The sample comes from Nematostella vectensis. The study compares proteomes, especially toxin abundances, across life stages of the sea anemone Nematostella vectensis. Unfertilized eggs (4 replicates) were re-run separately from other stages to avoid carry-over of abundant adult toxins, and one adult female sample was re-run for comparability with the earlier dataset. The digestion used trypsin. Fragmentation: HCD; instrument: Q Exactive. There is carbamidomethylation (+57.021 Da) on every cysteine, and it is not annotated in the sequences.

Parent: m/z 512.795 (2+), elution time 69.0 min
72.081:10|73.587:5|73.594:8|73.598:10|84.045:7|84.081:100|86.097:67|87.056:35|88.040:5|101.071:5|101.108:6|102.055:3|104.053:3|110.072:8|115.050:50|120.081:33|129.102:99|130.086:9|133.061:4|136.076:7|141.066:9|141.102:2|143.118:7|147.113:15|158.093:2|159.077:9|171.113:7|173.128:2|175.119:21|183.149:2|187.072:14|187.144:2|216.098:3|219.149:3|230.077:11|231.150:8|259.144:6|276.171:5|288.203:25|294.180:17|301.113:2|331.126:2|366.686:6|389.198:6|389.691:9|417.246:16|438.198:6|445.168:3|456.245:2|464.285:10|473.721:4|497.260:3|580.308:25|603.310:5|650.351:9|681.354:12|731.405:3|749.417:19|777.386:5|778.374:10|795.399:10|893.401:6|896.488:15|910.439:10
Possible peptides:
1) KFVADGLFK [0.99]
Calculated monoisotopic mass: 1023.5753 Da; Bonds covered: 6 of 8; Source protein: 40S ribosomal protein S3 (NEMVEDRAFT_v1g158071, A7RFX1)
Peaks accounted for: 72.081: imm V; 84.081: imm K-NH3; 86.097: imm L/I; 88.040: imm D; 101.108: a1; 120.081: imm F; 129.102: y1-H2O; 130.086: y1-NH3; 147.113: y1; 259.144: b2-NH3; 276.171: b2; 294.180: y2; 464.285: y4; 650.351: y6; 731.405: b7; 749.417: y7; 896.488: y8